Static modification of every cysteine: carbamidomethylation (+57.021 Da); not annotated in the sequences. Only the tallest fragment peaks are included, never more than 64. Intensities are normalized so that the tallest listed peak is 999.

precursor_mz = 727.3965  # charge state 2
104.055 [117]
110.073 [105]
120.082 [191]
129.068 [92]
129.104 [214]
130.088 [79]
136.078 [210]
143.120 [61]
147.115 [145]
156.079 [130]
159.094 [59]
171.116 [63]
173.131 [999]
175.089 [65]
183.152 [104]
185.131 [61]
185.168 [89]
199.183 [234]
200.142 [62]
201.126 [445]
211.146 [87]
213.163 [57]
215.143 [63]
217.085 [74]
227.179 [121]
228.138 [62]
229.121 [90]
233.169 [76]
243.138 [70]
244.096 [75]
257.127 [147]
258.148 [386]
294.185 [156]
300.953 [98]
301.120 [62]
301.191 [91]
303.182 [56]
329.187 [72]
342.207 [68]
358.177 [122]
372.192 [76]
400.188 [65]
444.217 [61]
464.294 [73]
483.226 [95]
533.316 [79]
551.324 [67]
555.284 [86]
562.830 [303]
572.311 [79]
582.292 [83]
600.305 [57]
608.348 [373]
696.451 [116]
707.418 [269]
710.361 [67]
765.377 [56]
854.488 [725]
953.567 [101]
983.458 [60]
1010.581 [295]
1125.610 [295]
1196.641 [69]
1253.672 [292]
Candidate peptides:
* SLGADGVFVGSGIFK, probability 99%
Molecular formula: C67H104N16O20; Calculated monoisotopic mass: 1452.7613 Da; Precursor mass error: +11.8 ppm; Matched intensity: 65%; Order not fixed by the main ion series: S1-L2, G12-I13
Assignments: 120.082 is immonium F, 129.068 is GA internal, 129.104 is y1-H2O+, 130.088 is y1-NH3+, 143.120 is LG-CO internal, 147.115 is y1+, 171.116 is LG internal, 173.131 is a2+, 201.126 is b2+, 244.096 is GAD internal, 258.148 is b3+, 294.185 is y2+, 301.120 is GADG internal, 301.191 is a4+, 329.187 is b4+, 444.217 is b5+, 464.294 is y4+, 483.226 is b6-H2O+, 533.316 is y5-H2O+, 551.324 is y5+, 572.311 is a7+, 582.292 is b7-H2O+, 600.305 is b7+, 608.348 is y6+, 707.418 is y7+, 854.488 is y8+, 953.567 is y9+, 1010.581 is y10+, 1125.610 is y11+, 1196.641 is y12+, 1253.672 is y13+

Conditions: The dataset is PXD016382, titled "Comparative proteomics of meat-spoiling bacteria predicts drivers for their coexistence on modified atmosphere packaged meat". Recorded for this sample: material: bacterial cells; medium: meat simulation medium; time: exponential growth phase. Proteolysis: trypsin. Note that the data were acquired on Q Exactive HF-X with HCD fragmentation.